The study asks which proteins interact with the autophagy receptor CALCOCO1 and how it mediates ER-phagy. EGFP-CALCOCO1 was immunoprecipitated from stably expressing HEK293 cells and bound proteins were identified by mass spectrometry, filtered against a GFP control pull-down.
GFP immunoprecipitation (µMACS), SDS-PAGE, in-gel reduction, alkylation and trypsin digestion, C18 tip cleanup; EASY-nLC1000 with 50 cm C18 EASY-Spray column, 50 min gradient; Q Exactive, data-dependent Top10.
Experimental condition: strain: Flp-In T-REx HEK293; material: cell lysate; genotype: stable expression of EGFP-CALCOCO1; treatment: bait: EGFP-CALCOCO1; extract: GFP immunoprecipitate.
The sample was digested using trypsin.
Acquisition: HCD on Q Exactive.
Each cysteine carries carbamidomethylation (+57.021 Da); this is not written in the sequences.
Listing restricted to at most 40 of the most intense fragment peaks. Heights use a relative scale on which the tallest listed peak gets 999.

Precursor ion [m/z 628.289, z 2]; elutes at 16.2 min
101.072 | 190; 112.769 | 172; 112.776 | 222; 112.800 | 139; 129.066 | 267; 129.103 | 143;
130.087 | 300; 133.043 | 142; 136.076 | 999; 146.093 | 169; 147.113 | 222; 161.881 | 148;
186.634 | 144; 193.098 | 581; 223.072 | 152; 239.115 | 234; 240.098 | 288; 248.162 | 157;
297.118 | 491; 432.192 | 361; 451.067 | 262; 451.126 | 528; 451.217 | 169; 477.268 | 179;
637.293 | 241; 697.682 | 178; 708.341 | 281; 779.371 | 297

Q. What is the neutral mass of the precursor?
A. (m/z − 1.00728) × 2 = 1254.563 Da.

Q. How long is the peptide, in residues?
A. A total of 11 residues.

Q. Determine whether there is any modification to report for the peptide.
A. Negative.

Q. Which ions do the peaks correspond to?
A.
imm Y	136.076
b3-NH3	297.118
y1-NH3	130.087
y7	779.371
b2-NH3	240.098
y6	708.341
y5	637.293
b2-H2O	239.115
y1	147.113
a1	101.072
y4	477.268
y2	248.162
y1-H2O	129.103
imm C(cam)	133.043

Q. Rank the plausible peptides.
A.
#1 QQGYAACQTTK, 0.99

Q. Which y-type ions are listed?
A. y1, y2, y4, y5, y6 and y7.

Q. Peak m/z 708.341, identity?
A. The ion y6 accounts for m/z 708.341: the last 6 residues (ACQTTK), charge 1+.

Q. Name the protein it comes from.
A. Slit homolog 2 protein (SLIT2, O94813), residues 1465 to 1475.